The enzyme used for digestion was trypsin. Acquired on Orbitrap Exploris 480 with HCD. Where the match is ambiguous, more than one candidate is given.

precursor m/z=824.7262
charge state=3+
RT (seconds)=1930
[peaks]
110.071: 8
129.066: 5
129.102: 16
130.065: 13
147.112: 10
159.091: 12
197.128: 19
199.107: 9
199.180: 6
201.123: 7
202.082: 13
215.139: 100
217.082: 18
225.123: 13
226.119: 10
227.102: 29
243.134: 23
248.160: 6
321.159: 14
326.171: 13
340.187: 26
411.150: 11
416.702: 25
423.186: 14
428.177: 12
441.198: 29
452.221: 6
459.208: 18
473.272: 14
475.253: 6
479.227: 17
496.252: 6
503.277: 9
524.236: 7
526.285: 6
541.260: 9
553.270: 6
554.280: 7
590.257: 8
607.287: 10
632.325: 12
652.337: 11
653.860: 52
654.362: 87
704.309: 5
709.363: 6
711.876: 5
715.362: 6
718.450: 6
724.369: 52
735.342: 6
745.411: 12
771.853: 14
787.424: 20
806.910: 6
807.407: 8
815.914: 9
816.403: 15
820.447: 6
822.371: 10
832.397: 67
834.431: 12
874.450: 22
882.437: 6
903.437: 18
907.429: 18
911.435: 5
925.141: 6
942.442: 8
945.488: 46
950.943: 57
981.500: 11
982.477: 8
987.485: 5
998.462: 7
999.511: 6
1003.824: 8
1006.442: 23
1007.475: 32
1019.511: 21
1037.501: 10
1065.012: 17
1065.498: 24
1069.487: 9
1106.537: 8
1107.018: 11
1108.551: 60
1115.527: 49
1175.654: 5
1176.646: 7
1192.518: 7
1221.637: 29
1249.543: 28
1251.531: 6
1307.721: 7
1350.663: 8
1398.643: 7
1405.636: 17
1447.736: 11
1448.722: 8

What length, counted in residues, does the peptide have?
Peptide length = 23 residues.

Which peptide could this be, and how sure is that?
1. EITDISGLTHGVGWCAPQQGTC(pam)K: strong, 90%

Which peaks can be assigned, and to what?
147.112 (y1); 321.159 (y2); 479.227 (y4); 607.287 (y5); 735.342 (y6); 832.397 (y7); 416.702 (y7²⁺); 903.437 (y8); 452.221 (y8²⁺); 1006.442 (y9); 1192.518 (y10); 1249.543 (y11); 1405.636 (y13); 771.853 (y14²⁺); 822.371 (y15²⁺); 907.429 (y17²⁺); 950.943 (y18²⁺); 1007.475 (y19²⁺); 1115.527 (y21²⁺); 243.134 (b2); 459.208 (b4); 129.102 (y1-H2O); 590.257 (y5-NH3); 1107.018 (y21-NH3²⁺); 225.123 (b2-H2O); 326.171 (b3-H2O); 441.198 (b4-H2O); 554.280 (b5-H2O); 1106.537 (b11-H2O); 1448.722 (b14-H2O); 215.139 (a2); 201.123 (internal-IS); 217.082 (internal-TD); 226.119 (internal-PQ); 110.071 (H immonium); 159.091 (W immonium)

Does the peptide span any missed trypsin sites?
The peptide contains none.

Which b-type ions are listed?
b2 and b4.